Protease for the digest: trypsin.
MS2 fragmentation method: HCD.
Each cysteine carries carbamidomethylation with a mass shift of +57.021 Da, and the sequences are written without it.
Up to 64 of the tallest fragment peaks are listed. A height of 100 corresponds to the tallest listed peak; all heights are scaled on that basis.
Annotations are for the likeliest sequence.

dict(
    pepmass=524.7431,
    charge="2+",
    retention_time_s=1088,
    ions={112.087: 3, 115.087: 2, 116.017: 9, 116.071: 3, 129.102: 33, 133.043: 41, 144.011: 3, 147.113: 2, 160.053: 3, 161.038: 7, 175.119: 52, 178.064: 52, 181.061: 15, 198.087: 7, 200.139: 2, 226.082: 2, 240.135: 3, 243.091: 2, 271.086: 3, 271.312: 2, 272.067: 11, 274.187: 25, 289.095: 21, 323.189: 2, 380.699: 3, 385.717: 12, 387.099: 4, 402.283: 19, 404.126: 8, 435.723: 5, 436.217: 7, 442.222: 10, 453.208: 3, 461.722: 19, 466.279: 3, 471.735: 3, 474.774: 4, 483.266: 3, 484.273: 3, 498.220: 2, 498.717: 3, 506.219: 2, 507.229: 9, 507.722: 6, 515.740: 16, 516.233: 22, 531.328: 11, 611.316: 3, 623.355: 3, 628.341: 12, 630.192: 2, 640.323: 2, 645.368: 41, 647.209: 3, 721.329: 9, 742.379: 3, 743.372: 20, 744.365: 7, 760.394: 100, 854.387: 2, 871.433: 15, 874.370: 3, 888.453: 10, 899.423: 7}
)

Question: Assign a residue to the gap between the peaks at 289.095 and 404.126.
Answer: The gap comes to 115.031. The residue that fits is aspartate (D), residue mass 115.027.

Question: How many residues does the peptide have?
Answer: 8 amino acid residues.

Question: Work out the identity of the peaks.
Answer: 175.119 (y1 +R), 274.187 (y2 +V), 402.283 (y3 +K), 531.328 (y4 +E), 645.368 (y5 +N), 323.189 (y5 2+), 760.394 (y6 +D), 380.699 (y6 2+), 888.453 (y7 +Q), 289.095 (b2 +CQ), 404.126 (b3 +D), 647.209 (b5 +NE), 874.370 (b7 +KV), 628.341 (y5-NH3), 742.379 (y6-H2O), 743.372 (y6-NH3), 871.433 (y7-NH3), 435.723 (y7-H2O 2+), 436.217 (y7-NH3 2+), 271.086 (b2-H2O), 272.067 (b2-NH3), 387.099 (b3-NH3), 133.043 (a1), 515.740 (precursor-H2O 2+), 516.233 (precursor-NH3 2+), 112.087 (imm R-NH3)

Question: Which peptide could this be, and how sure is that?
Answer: CQDNEKVR
Confidence: 99%
Could also be: none

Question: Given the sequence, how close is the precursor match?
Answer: The theoretical value, m/z 524.7456, yields a relative error of -4.9 ppm.

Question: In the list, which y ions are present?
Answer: y1, y2, y3, y4, y5, y6 and y7.

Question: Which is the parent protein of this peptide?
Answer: Ribonucleases P/MRP protein subunit POP1 (POP1, Q99575), residues 530 to 537.

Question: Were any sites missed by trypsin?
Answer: 1, on the C-terminal side of K6.